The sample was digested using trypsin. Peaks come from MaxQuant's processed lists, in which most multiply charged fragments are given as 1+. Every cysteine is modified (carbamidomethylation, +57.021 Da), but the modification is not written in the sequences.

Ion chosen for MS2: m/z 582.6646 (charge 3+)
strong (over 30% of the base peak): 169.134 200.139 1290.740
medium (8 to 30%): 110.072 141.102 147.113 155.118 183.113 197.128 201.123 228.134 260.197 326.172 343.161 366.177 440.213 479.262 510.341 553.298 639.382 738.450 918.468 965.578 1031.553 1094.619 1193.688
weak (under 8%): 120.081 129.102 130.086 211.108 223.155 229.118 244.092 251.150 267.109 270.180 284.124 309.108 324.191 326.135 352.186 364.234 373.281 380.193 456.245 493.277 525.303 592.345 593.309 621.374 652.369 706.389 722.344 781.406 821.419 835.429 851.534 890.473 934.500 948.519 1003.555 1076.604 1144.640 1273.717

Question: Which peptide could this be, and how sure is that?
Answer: NIDIPVENIVEHIIK - 99%

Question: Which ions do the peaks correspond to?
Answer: 147.113 [y1] | 260.197 [y2] | 373.281 [y3] | 510.341 [y4] | 639.382 [y5] | 738.450 [y6] | 851.534 [y7] | 965.578 [y8] | 1094.619 [y9] | 1193.688 [y10] | 1290.740 [y11] | 228.134 [b2] | 343.161 [b3] | 456.245 [b4] | 553.298 [b5] | 652.369 [b6] | 781.406 [b7] | 129.102 [y1-H2O] | 130.086 [y1-NH3] | 621.374 [y5-H2O] | 1076.604 [y9-H2O] | 1273.717 [y11-NH3] | 211.108 [b2-NH3] | 326.135 [b3-NH3] | 200.139 [a2] | 525.303 [a5] | 169.134 [int PV-CO] | 197.128 [int PV] | 201.123 [int ID-CO] | 223.155 [int HI-CO] | 229.118 [int ID] | 244.092 [int EN] | 251.150 [int HI] | 267.109 [int EH] | 326.172 [int DIP] | 364.234 [int HII] | 366.177 [int VEH] | 380.193 [int EHI] | 440.213 [int PVEN] | 479.262 [int IVEH] | 493.277 [int EHII] | 110.072 [immonium H]

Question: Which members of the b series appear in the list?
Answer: b2, b3, b4, b5, b6 and b7.